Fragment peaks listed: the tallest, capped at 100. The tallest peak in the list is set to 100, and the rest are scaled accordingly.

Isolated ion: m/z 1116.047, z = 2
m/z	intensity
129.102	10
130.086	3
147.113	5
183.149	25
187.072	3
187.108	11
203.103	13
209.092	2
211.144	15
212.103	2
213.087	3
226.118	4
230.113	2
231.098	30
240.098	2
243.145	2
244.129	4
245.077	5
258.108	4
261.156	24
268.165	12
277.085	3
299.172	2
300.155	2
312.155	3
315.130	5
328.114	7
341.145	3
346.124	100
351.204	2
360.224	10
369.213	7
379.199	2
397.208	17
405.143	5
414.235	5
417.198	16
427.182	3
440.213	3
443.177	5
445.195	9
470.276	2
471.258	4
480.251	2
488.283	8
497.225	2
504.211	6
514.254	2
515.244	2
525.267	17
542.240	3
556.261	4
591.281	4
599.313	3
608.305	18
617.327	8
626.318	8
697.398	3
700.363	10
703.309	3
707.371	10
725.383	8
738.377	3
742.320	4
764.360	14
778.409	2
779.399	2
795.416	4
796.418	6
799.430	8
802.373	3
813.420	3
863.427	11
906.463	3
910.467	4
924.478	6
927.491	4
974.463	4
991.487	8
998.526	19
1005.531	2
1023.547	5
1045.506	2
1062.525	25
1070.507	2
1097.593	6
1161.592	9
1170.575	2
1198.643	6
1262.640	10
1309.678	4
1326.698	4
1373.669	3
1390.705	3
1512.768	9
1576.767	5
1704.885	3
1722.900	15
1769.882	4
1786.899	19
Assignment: TEDVPLGEQTVAQVM(+15.99)EQVNK (99%)
PTMs: oxidation on M15
Elemental formula: C93H155N25O36S
Bonds covered: 17 of 19
Assignments: 129.102: y1-H2O; 130.086: y1-NH3; 147.113: y1; 183.149: internal-PL-CO; 187.072: internal-GE; 203.103: a2; 211.144: internal-PL; 212.103: internal-QT-H2O; 213.087: b2-H2O; 230.113: internal-QT; 231.098: b2; 240.098: internal-EQ-H2O; 243.145: y2-H2O; 244.129: y2-NH3; 245.077: internal-ED; 258.108: internal-EQ; 261.156: y2; 268.165: internal-PLG; 277.085: internal-M(+15.99)E; 299.172: internal-VAQ; 300.155: internal-LGE; 312.155: internal-DVP; 315.130: internal-GEQ; 328.114: b3-H2O; 346.124: b3; 360.224: y3; 397.208: internal-PLGE; 405.143: internal-M(+15.99)EQ; 417.198: a4; 427.182: b4-H2O; 445.195: b4; 470.276: y4-H2O; 471.258: y4-NH3; 488.283: y4; 504.211: internal-QVM(+15.99)E; 514.254: a5; 525.267: internal-PLGEQ; 542.240: b5; 599.313: y5-H2O; 617.327: y5; 626.318: internal-PLGEQT; 700.363: y6-CH4SO; 764.360: y6; 799.430: y7-CH4SO; 863.427: y7; 927.491: y8-CH4SO; 974.463: y8-NH3; 991.487: y8; 998.526: y9-CH4SO; 1045.506: y9-NH3; 1062.525: y9; 1070.507: b10; 1097.593: y10-CH4SO; 1161.592: y10; 1198.643: y11-CH4SO; 1262.640: y11; 1326.698: y12-CH4SO; 1373.669: y12-NH3; 1390.705: y12; 1512.768: y14-CH4SO; 1576.767: y14; 1722.900: y16-CH4SO; 1769.882: y16-NH3; 1786.899: y16

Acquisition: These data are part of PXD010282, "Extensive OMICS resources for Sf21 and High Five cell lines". The study's record names Spodoptera frugiperda and Trichoplusia ni. Experimental condition: strain: Sf21; material: cells; extract: tryptic peptides, high pH reversed-phase prefractionated; method: MaxQuant Andromeda peak list, HCD FTMS. enzyme=trypsin. The software merged each recognised isotope cluster into one peak at charge 1.